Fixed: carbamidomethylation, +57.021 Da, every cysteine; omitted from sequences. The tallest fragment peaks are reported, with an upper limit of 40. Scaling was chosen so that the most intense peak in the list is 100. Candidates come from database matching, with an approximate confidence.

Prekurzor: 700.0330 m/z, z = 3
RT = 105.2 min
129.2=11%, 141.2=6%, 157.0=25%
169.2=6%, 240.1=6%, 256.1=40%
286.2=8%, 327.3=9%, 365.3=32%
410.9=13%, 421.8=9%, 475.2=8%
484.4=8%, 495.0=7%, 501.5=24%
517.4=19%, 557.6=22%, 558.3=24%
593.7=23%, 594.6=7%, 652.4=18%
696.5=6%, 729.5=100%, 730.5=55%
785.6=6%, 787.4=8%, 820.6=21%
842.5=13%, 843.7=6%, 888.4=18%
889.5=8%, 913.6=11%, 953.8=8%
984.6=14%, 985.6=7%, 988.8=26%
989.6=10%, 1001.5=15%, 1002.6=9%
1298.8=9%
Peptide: VWDEDATALLAALPDASLAR, 90%
Modifications: none
Formula: C93H148N24O31
Calculated mass: 2097.0742 Da
Error: +1.4 ppm
Explained intensity: 59%
Bond coverage: 8 of 19
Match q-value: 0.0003
Protein's organism: Methylorubrum extorquens
Precursor neutral mass: 2097.077 Da
Residues the ladder does not order: V1-W2, D3-A8, P14-D15, A16-R20
Peak annotations:
  729.5 y7
  730.5 y7 iso1
  365.3 y7^2+
  501.5 b9^2+
  593.7 b11^2+
  557.6 b10^2+
  517.4 y5
  888.4 b8
  1001.5 b9
  984.6 y10
  842.5 y8
  913.6 y9
  1002.6 b9 iso1
  421.8 y8^2+
  286.2 b2
  889.5 b8 iso1
  953.8 b19-H2O^2+
  985.6 y10 iso1
  843.7 y8 iso1

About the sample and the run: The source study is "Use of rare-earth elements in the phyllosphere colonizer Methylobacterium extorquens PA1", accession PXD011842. Taxonomy: Methylorubrum extorquens PA1. Conditions of this sample: strain: PA1; material: bacterial cells. Proteolysis was carried out with trypsin. How were the spectra acquired? On Orbitrap Fusion, using HCD. Fragment masses are of low resolution, good to about 0.5 m/z.